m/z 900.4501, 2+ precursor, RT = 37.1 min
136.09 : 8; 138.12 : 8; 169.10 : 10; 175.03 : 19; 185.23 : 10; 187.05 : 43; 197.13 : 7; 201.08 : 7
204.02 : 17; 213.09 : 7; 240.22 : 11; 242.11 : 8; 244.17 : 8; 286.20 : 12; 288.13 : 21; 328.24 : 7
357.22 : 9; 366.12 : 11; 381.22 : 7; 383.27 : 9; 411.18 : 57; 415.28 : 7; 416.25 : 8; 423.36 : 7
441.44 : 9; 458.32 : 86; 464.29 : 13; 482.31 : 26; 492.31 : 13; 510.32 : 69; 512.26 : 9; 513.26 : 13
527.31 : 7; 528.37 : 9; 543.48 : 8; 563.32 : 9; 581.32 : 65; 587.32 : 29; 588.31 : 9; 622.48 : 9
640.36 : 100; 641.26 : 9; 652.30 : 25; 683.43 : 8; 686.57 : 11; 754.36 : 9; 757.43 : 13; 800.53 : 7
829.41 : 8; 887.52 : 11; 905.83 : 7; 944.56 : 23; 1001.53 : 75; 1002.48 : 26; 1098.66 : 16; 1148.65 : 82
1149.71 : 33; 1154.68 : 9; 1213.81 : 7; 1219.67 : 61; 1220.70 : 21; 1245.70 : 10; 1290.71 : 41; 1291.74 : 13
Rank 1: (pyro)-QLGEVAAFGGSNVEPSVR - 99%
Formula: C78H122N22O27 | Theoretical neutral mass: 1798.8850 Da | Cleavages seen: 11 of 17 | Neutral mass: 1798.886 Da | Stretches of unproven order: Q1-E4, N12-V13, P15-V17
Fragment assignments:
y1	175.03
y4	458.32
y5	587.32
y7	800.53
y8	887.52
y9	944.56
y10	1001.53
y11	1148.65
y12	1219.67
y13	1290.71
b4	411.18
b5	510.32
b6	581.32
b7	652.30
b13	1213.81
b5-H2O	492.31
b6-H2O	563.32
a2	197.13
a4	383.27
a5	482.31
y6 or y14-H2O^2+	686.57
y5 isotope	588.31
y10 isotope	1002.48
y11 isotope	1149.71
y12 isotope	1220.70
y13 isotope	1291.74

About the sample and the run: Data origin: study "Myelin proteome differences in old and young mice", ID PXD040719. Sample species: Mus musculus. Sample conditions: strain: C57BL/6J; material: sciatic nerve myelin fraction (pooled nerves); extract: myelin isolated by sucrose gradient ultracentrifugation. For digestion, trypsin was used. How were the spectra acquired? On Orbitrap Fusion Lumos, using HCD. Fragment m/z values are accurate only to about 0.5.